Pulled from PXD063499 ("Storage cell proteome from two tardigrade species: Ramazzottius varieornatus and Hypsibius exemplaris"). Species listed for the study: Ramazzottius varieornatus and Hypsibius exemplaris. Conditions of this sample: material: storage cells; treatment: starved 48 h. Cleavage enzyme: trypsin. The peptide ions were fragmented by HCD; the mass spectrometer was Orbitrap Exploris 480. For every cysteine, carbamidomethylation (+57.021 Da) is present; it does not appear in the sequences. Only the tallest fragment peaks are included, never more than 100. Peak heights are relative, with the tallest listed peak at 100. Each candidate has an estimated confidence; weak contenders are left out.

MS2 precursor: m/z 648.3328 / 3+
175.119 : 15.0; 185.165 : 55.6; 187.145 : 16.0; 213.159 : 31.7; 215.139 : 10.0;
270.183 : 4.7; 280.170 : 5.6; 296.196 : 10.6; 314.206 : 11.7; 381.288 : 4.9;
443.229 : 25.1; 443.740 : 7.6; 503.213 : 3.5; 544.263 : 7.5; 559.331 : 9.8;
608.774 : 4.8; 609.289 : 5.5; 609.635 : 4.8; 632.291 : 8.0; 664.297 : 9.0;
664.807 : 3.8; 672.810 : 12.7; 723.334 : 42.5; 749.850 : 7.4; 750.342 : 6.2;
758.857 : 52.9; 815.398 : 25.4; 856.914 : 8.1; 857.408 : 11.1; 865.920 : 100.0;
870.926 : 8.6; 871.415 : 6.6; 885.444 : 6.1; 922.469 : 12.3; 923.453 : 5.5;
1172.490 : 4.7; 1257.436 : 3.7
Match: VLTLATQESDNPDLRDR
Estimated confidence: 0.99
Modifications: none
Molecular formula: C80H135N25O31
Calculated monoisotopic mass: 1941.9756 Da
Matched intensity: 87%
Cleavages seen: 11 of 16
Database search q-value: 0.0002
Observed mass: 1941.977 Da
Fragment matches: 865.920 y15(2+), 185.165 a2, 758.857 y13(2+), 723.334 y12(2+), 213.159 b2, 815.398 y14(2+), 443.229 y7(2+), 187.145 int LT-28, 175.119 y1, 672.810 y11(2+), 922.469 y16(2+), 314.206 b3, 857.408 y15-17(2+), 296.196 b3-18, 215.139 int LT, 559.331 y4, 664.297 y11-17(2+), 856.914 y15-18(2+), 544.263 y9(2+), 749.850 y13-18(2+), 750.342 y13-17(2+), 885.444 y7, 280.170 y4(2+), 608.774 y10(2+)